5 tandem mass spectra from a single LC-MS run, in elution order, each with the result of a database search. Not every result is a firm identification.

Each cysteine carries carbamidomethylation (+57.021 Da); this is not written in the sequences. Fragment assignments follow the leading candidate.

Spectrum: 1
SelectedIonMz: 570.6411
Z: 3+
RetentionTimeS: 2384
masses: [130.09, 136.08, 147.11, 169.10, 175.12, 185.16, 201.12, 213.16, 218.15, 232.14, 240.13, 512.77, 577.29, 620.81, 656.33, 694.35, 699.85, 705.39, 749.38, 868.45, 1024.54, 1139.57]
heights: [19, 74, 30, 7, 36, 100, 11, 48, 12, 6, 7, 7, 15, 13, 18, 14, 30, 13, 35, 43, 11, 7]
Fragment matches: y_1 147.11, y_10 1024.54, y_10^2 512.77, y_11^2 577.29, y_12^2 620.81, y_15^2 749.38, b_2 213.16, y_1-NH3 130.09, a_2 185.16
Match: LVASVSESGLQAQHGVK
Est. probability: 0.90
Close rivals: -

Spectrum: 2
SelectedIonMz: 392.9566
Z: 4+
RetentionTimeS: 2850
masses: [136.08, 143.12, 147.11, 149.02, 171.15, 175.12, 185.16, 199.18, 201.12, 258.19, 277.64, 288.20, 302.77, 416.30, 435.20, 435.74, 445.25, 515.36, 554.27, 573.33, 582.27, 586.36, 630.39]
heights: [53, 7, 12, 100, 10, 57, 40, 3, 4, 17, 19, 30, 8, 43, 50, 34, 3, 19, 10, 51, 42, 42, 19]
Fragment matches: y_1 175.12, y_2 288.20, y_3 416.30, y_4 515.36, y_4^2 258.19, y_5 630.39, b_3 435.20, b_4 582.27, y_7-H2O^2 435.74, a_4 554.27, Imm-Y 136.08
Match: YRDFVEEDVKIR
Est. probability: 0.99
Close rivals: -

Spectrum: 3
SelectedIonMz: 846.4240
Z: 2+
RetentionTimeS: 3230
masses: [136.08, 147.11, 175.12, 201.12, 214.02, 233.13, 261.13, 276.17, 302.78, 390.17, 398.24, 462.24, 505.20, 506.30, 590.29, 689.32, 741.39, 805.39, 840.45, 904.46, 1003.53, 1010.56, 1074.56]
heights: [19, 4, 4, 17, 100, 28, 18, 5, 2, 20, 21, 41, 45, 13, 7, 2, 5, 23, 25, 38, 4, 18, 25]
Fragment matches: none made
Match: none found

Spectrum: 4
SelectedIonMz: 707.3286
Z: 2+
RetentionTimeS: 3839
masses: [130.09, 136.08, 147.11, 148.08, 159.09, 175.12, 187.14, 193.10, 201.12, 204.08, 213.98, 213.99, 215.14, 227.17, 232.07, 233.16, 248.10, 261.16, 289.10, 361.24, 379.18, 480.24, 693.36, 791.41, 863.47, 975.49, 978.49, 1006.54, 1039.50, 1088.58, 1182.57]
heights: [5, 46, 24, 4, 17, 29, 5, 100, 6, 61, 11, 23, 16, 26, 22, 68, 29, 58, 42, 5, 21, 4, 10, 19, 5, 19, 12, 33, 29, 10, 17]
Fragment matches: y_1 147.11, y_4 480.24, y_6 693.36, y_8 863.47, y_9 978.49, y_11 1182.57, b_2 232.07, b_3 289.10, y_1-NH3 130.09, y_2-NH3 201.12, a_2 204.08
Match: CAGFDAVNVDFAK
Est. probability: 0.99
Close rivals: -

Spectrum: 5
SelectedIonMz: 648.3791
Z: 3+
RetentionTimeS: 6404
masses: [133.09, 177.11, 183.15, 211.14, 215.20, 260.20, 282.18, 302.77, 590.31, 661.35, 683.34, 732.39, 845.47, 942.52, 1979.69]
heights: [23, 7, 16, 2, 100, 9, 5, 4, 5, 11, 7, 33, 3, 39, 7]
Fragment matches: y_2 260.20, y_6 590.31, y_7 661.35, y_8 732.39, y_9 845.47, y_10 942.52, internal PIA 282.18
Match: FSVLTAVGLLPIAASGADIK
Est. probability: 0.90
Close rivals: -

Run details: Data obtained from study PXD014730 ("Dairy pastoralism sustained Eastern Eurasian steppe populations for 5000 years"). Ancient dental calculus from individuals at archaeological sites in the Eastern Eurasian steppe was analysed by shotgun proteomics to detect dietary milk proteins. The aim was to date the onset of ruminant and horse dairying across about 5000 years. Proteolytic enzyme: trypsin. Instrument = Q Exactive.